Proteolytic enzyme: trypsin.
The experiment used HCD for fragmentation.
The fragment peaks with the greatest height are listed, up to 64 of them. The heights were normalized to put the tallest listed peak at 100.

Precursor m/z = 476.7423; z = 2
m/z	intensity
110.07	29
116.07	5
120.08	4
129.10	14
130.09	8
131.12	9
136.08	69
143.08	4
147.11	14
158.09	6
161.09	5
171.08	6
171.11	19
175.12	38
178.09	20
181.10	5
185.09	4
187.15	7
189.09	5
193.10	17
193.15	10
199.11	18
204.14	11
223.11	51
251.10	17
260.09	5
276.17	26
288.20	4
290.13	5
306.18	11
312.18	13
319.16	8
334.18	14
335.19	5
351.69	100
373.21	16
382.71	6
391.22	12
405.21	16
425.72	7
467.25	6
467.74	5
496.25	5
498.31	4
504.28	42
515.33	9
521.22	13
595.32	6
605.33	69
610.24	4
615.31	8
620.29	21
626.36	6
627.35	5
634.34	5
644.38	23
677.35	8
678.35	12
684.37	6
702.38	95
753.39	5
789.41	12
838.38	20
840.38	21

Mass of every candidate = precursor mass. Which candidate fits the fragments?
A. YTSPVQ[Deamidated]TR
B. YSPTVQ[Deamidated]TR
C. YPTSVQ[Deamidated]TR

B - YSPTVQ[Deamidated]TR.

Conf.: 0.99
Peak labels: y1 at 175.12, y2 at 276.17, y3 at 405.21, y4 at 504.28, y5 at 605.33, y6 at 702.38, y6(2+) at 351.69, y7 at 789.41, b2 at 251.10, y1-17 at 158.09, y6-18 at 684.37, a2 at 223.11, internal PT-28 at 171.11, internal PT-18 at 181.10, internal SP at 185.09, internal PT at 199.11, immonium Y at 136.08